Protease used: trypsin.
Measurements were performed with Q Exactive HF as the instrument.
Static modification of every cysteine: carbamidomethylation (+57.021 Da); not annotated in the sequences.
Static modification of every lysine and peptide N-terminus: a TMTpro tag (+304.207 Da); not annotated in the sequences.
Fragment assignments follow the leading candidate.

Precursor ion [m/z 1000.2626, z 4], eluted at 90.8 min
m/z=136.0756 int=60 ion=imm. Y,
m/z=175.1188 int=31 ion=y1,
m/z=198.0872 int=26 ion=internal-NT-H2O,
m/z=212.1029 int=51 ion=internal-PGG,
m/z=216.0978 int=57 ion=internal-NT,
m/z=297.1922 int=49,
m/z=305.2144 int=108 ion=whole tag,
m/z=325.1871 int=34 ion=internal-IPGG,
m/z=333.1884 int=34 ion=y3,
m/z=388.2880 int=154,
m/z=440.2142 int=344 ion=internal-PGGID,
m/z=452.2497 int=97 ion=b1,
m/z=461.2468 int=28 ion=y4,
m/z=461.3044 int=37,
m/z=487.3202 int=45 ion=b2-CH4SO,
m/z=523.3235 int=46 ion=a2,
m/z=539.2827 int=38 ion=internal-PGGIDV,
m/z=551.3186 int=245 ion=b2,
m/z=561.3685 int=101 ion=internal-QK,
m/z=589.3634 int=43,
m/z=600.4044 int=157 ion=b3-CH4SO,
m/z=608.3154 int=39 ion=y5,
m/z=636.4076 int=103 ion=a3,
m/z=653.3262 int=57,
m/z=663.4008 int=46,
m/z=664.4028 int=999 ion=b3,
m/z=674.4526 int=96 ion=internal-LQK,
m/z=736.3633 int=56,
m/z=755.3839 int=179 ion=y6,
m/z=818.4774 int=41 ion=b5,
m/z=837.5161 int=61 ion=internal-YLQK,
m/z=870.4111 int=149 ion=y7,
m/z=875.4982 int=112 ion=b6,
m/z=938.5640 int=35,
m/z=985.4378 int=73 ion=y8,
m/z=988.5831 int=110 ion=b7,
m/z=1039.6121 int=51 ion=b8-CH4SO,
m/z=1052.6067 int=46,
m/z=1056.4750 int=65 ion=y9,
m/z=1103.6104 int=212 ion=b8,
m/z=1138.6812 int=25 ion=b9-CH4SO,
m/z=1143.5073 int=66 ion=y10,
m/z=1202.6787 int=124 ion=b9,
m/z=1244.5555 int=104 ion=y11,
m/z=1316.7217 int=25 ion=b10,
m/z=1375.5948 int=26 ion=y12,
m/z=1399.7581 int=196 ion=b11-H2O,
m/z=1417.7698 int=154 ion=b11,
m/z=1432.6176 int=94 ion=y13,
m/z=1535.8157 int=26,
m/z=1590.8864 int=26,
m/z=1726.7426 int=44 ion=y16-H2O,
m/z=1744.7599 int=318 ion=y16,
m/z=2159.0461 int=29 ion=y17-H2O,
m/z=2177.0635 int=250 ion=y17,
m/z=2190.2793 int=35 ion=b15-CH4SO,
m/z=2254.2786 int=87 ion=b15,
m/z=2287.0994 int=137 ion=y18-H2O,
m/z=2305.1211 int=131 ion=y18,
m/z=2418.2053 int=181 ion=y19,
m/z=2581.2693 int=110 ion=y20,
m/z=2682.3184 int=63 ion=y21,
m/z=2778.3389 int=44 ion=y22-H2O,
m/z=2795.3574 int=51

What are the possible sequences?
M(ox)VIPGGIDVNTYLQKPSQGMTSADDFFQGTR 99%

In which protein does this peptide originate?
Dihydropyrimidinase-related protein 1 (Crmp1, Q62950), residues 64 to 94.

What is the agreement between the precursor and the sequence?
The error is +0.1 ppm relative to the theoretical m/z of 1000.2625.

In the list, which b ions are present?
b1, b2, b3, b5, b6, b7, b8, b9, b10, b11 and b15.